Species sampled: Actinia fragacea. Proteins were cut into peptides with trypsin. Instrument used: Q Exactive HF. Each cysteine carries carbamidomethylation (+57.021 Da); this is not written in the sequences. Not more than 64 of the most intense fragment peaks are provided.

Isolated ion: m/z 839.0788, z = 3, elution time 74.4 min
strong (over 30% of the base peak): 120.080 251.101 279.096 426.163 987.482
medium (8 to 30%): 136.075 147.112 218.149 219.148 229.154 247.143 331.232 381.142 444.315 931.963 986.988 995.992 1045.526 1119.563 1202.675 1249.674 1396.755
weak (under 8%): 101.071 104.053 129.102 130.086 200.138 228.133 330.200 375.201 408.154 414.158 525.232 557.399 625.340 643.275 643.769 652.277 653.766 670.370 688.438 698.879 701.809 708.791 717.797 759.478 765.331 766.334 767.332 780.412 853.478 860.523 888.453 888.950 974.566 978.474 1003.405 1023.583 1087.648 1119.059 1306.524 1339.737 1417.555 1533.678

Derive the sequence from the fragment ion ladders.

The neutral mass of the precursor (m/z 839.0788, 3+) is 2514.215 Da.

y ladder as read from the C-terminus, with water plus a proton (19.018) as the base:
y1 147.112: +128.094 = K
y2 218.149: +71.037 = A
y3 331.232: +113.083 = L/I
y4 444.315: +113.083 = L/I
y5 557.399: +113.084 = L/I
y6 688.438: +131.039 = M
y7 759.478: +71.040 = A
y8 860.523: +101.045 = T
y9 974.566: +114.043 = N
y10 1087.648: +113.082 = L/I
y11 1202.675: +115.027 = D
y12 1339.737: +137.062 = H
y13 1396.755: +57.018 = G
Going from the last y ion to the whole peptide (MH+): 1118.47 = a gap, left open

b ladder (N-terminus first), start = proton (1.007):
b2 279.096: +278.089 = a gap that could be D + Y, or M + M(+15.99)
b3 426.163: +147.067 = F
b4 525.232: +99.069 = V

From b 525.232, y 1396.755 and the neutral mass: 594.24 = a gap, left open

The steps fix (278.089 Da)FV(594.24 Da)GHDLNTAMLLLAK, where a mass stands for residues that they leave open. I and L are not distinguished.

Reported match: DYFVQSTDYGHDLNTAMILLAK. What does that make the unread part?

The gap of 278.089 is DY, calculated 278.090.
The gap of 594.24 is QSTDY, calculated 594.229.
Peptide mass: 2514.210 Da (calculated).

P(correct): 99%
Marked peaks: 147.112 y1+ | 218.149 y2+ | 331.232 y3+ | 444.315 y4+ | 557.399 y5+ | 688.438 y6+ | 759.478 y7+ | 860.523 y8+ | 974.566 y9+ | 1087.648 y10+ | 1202.675 y11+ | 1339.737 y12+ | 670.370 y12++ | 1396.755 y13+ | 698.879 y13++ | 780.412 y14++ | 888.453 y16++ | 931.963 y17++ | 995.992 y18++ | 1045.526 y19++ | 1119.059 y20++ | 279.096 b2+ | 426.163 b3+ | 525.232 b4+ | 129.102 y1-H2O+ | 130.086 y1-NH3+ | 200.138 y2-H2O+ | 986.988 y18-H2O++ | 987.482 y18-NH3++ | 408.154 b3-H2O+ | 251.101 a2+ | 219.148 internal-FV-CO | 228.133 internal-VQ | 247.143 internal-FV | 375.201 internal-FVQ | 101.071 Imm-Q | 104.053 Imm-M | 120.080 Imm-F | 136.075 Imm-Y | 888.950 y16++ isotope | 1119.563 y20++ isotope